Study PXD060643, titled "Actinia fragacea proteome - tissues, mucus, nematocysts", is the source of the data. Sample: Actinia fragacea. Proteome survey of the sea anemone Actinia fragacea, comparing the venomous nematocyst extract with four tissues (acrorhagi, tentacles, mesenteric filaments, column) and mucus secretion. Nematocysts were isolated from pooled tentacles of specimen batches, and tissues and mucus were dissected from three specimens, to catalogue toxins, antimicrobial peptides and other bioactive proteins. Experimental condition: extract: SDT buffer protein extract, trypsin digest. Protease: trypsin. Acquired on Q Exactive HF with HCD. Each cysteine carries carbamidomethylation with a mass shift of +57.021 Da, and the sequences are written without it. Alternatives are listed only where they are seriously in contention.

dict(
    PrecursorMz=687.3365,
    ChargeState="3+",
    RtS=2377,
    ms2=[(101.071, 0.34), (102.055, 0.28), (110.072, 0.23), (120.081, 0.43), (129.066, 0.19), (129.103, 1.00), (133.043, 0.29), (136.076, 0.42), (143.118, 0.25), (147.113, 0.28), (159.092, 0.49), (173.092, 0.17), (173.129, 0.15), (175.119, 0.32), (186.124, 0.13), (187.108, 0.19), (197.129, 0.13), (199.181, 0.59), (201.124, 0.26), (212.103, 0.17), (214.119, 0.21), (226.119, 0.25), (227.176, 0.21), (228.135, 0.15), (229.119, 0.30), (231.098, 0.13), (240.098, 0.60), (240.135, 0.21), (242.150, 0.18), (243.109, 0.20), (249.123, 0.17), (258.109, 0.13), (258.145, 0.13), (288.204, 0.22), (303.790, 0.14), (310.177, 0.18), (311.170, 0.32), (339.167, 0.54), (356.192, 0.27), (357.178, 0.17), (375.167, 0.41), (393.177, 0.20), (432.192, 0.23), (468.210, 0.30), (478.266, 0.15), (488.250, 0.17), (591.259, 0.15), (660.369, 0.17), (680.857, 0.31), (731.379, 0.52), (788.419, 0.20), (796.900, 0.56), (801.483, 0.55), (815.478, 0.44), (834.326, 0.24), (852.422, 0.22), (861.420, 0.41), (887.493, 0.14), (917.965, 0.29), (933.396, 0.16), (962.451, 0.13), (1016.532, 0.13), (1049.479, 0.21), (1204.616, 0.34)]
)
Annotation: imm(Q) 101.071, imm(E) 102.055, y1 175.119, a2 212.103, b2 240.098, a3 311.170, b3 339.167, int QVE 357.178, b4 468.210, y5 660.369, y11^2+ 680.857, y12^2+ 731.379, y6 788.419, y13^2+ 796.900, y14-H2O^2+ 852.422, y14^2+ 861.420, y7 887.493, y8 1016.532
Suggested sequence: [-17.0265]-QQVEMTSEKEVQELKDR (confidence 0.99)
Modifications: cyclisation to pyroglutamate on the N-terminus | Monoisotopic mass: 2058.9892 Da | Share of listed intensity explained: 32% | Cleavages seen: 10 of 16 | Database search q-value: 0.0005 | Neutral mass: 2058.988 Da | Order taken from the database: Q1-Q2, S7-K9, E13-D16